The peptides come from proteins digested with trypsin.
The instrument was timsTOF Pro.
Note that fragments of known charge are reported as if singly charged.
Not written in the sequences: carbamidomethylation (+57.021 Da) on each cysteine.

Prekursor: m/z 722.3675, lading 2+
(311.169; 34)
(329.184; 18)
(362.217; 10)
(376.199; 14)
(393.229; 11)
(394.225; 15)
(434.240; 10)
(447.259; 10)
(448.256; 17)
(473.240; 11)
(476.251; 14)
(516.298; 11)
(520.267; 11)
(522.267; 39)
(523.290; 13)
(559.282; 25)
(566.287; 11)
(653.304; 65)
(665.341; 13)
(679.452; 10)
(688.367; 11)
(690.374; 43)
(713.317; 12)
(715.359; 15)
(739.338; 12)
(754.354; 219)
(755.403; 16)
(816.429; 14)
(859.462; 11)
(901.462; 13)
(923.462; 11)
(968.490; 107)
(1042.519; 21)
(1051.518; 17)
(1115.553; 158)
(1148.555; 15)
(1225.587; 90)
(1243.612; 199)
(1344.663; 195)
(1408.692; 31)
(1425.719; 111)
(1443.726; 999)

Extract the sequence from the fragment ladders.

The precursor's neutral mass is 1442.720 Da, given m/z 722.3675 and charge 2+.

y ladder (C-terminus first), start = water + proton (19.018):
y? 393.229: +374.211 = a stretch of undetermined residues
y? 522.267: +129.038 = E
y? 653.304: +131.037 = M
y? 754.354: +101.050 = T
y? 968.490: +214.136 = tentatively L/I + T, order unknown
y? 1115.553: +147.063 = F
y? 1243.612: +128.059 = Q
y? 1344.663: +101.051 = T
Taking the last y ion from MH+ leaves 99.06 = V

From the N-terminus, the b series, with one proton (1.007) as its origin:
b? 329.184: +328.177 = a stretch of undetermined residues
b? 476.251: +147.067 = F
b? 690.374: +214.123 = tentatively L/I + T, order unknown
b? 1051.518: +361.144 = a stretch of undetermined residues
From: last b ion; to: whole peptide (MH+ - H2O); difference: 374.20 = a stretch of undetermined residues

These singly charged ions give only part of the sequence: VTQF(214.123 Da)TME(374.211 Da).

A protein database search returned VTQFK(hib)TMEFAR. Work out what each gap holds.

K(hib) accounts for the 214.123 gap (calc. 214.132).
FAR accounts for the 374.211 gap (calc. 374.207).
Total: 1442.723 Da calculated, 1442.720 Da from the precursor.

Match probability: 90%
Ion assignments:
* 311.17 = b3-H2O
* 329.18 = b3
* 376.20 = y3-NH3
* 393.23 = y3
* 448.26 = a4
* 476.25 = b4
* 522.27 = y4
* 653.30 = y5
* 690.37 = b5
* 754.35 = y6
* 968.49 = y7
* 1051.52 = b8
* 1115.55 = y8
* 1225.59 = y9-H2O
* 1243.61 = y9
* 1344.66 = y10
* 1443.73 = precursor